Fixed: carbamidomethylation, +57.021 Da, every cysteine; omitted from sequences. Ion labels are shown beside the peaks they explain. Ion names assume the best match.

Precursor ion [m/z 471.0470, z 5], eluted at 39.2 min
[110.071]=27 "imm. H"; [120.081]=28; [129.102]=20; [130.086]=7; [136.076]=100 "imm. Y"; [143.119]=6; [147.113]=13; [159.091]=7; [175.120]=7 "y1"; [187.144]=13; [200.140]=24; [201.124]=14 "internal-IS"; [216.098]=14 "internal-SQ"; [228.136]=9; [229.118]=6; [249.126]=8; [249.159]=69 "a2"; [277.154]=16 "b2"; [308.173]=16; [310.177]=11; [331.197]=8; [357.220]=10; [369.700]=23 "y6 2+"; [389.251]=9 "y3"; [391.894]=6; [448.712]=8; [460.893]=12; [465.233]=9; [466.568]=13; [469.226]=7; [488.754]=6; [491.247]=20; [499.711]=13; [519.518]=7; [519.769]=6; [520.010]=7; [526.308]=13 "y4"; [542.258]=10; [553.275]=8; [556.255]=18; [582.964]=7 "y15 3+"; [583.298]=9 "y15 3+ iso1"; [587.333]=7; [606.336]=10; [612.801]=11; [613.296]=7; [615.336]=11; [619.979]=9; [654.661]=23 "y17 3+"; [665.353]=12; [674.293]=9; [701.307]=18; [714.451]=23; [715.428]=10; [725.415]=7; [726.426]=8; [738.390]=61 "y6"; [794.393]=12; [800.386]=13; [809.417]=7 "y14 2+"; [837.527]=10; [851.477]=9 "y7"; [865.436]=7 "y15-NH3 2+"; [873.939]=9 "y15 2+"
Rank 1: LYISQESDKDAHLIPDHTIR
Match confidence: good, 90%
Formula: C103H163N29O34; Calculated mass: 2350.1917 Da; Intensity explained: 45%; Backbone bonds with an ion: 9 of 19; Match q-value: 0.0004; Measured neutral mass: 2350.199 Da; Order taken from the database: L1-Y2, S4-Q5, S7-L13, P15-D16, T18-I19

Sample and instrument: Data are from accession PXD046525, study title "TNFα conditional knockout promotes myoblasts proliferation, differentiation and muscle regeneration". Organism: Mus musculus. Sample conditions: material: primary myoblasts; genotype: floxed control (Tnf flox); time: 2 days differentiation; extract: nuclear protein fraction. Digestion of the proteins employed trypsin. Acquisition details: instrument Orbitrap Exploris 480, fragmentation HCD.